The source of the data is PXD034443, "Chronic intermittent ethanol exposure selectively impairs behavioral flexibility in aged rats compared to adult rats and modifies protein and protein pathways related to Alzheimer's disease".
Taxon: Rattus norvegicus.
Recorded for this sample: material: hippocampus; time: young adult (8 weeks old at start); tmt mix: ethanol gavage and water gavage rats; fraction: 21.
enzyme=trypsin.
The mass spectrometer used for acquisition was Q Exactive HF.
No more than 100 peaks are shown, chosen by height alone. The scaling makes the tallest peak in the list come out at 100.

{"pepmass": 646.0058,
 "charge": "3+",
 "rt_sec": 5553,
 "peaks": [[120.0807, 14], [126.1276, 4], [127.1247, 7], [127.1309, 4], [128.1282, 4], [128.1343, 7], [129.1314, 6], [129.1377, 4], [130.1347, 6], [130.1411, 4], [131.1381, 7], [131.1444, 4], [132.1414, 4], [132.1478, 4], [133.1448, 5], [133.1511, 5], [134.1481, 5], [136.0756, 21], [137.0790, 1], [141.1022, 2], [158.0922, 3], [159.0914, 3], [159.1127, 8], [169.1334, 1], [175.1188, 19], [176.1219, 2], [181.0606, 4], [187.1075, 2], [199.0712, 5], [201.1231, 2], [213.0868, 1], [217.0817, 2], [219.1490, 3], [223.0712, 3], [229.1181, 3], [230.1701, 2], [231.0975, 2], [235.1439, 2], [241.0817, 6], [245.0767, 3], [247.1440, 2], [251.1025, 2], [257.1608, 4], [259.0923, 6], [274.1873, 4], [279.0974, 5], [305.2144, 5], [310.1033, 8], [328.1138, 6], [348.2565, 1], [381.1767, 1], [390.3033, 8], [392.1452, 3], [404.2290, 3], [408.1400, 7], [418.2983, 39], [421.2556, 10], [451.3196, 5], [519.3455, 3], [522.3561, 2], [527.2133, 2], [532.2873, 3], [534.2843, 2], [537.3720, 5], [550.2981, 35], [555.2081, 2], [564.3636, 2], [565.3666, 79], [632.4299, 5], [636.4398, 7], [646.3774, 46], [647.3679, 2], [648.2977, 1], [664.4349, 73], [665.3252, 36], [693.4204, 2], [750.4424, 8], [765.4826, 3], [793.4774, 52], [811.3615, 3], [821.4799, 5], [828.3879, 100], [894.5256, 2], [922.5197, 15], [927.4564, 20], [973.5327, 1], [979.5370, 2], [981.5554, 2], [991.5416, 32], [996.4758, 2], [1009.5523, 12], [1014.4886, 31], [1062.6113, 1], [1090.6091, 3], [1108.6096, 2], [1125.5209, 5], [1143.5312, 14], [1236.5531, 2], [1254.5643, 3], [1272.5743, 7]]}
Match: (tmtpro)-IFVEESVYDEFVR (secure)
PTMs: a TMTpro tag on the N-terminus
Molecular formula: C84[13C]7H135N17[15N]2O27
Calculated mass: 1934.9950 Da
Source protein: Aldehyde dehydrogenase 1A1 (Aldh1a1, P51647)
Protein's organism: Rattus norvegicus
Precursor neutral mass: 1934.996 Da
Order not fixed by the main ion series: none
Ions assigned: 175.1188: y1, 274.1873: y2, 421.2556: y3, 550.2981: y4, 665.3252: y5, 828.3879: y6, 927.4564: y7, 1014.4886: y8, 1143.5312: y9, 1272.5743: y10, 418.2983: b1, 565.3666: b2, 664.4349: b3, 793.4774: b4, 922.5197: b5, 1009.5523: b6, 158.0922: y1-NH3, 257.1608: y2-NH3, 404.2290: y3-NH3, 532.2873: y4-H2O, 648.2977: y5-NH3, 811.3615: y6-NH3, 996.4758: y8-H2O, 1125.5209: y9-H2O, 1254.5643: y10-H2O, 991.5416: b6-H2O, 1090.6091: b7-H2O, 390.3033: a1, 537.3720: a2, 636.4398: a3, 765.4826: a4, 894.5256: a5, 981.5554: a6, 159.1127: internal SV-CO, 187.1075: internal SV, 199.0712: internal ES-H2O, 201.1231: internal VE-CO, 217.0817: internal ES, 219.1490: internal FV-CO, 229.1181: internal VE, 231.0975: internal EE-CO, 241.0817: internal EE-H2O, 245.0767: internal DE, 247.1440: internal FV, 251.1025: internal YD-CO, 259.0923: internal EE, 279.0974: internal YD, 392.1452: internal DEF, 408.1400: internal YDE, 555.2081: internal YDEF, 120.0807: Imm-F, 136.0756: Imm-Y, 305.2144: intact tag, 126.1276: reporter, 127.1247: reporter, 127.1309: reporter, 128.1282: reporter, 128.1343: reporter, 129.1314: reporter, 129.1377: reporter, 130.1347: reporter, 130.1411: reporter, 131.1381: reporter, 131.1444: reporter, 132.1414: reporter, 132.1478: reporter, 133.1448: reporter, 133.1511: reporter, 134.1481: reporter, 137.0790: Imm-Y M+1, 176.1219: y1 M+1